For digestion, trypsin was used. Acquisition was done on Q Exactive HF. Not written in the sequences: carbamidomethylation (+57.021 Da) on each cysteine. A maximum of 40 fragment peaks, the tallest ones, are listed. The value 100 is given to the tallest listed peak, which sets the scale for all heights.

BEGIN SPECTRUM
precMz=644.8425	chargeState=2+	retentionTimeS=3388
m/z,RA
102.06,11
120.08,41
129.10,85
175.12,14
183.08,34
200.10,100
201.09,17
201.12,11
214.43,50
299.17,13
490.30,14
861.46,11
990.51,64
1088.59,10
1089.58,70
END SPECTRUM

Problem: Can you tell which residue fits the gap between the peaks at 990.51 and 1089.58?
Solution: The peaks are 99.07 apart, matching valine (V) with residue mass 99.07.

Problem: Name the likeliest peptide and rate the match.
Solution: AQVEQ[Deamidated]ELTTLR [fairly high]

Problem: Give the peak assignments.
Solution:
200.10,b2
1089.58,y9
990.51,y8
183.08,b2-17
175.12,y1
490.30,y4
299.17,b3
102.06,imm. E
861.46,y7